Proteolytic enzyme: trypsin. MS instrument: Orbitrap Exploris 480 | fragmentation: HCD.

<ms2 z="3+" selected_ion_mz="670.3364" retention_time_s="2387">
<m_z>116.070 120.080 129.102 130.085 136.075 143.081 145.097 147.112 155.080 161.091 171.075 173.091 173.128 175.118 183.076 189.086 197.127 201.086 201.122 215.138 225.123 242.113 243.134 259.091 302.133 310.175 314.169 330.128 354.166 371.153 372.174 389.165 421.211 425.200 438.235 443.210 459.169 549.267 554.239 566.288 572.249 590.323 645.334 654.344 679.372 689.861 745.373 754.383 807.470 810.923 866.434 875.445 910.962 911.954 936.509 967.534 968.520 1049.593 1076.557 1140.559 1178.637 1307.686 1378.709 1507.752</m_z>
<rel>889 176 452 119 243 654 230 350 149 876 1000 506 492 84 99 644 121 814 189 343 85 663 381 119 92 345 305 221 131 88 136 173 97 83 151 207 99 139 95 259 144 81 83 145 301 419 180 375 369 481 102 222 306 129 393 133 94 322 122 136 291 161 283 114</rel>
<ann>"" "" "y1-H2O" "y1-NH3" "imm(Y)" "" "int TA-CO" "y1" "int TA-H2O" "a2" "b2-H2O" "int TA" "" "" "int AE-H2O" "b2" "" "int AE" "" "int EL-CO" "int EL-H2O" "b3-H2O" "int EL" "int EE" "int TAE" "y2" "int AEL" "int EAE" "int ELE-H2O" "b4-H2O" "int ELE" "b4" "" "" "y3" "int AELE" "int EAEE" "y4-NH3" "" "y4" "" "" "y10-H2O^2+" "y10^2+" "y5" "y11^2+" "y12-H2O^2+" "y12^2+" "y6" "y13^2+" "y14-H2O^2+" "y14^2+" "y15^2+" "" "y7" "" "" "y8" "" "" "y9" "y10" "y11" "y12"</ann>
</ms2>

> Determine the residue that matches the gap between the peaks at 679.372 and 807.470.
Delta = 128.098; match: lysine (K) (residue mass 128.095).

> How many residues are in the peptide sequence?
17 residues.

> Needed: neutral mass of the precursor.
2007.987 Da, the result of (m/z minus 1.00728) times 3.

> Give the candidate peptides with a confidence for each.
STAELEAEELEKLQQYK
Estimated confidence: secure, 99%

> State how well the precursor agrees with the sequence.
-6.3 ppm, based on a calculated m/z of 670.3406.

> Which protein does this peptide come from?
Targeting protein for Xklp2 (TPX2, Q9ULW0), residues 385 to 401.

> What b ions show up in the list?
b2 and b4.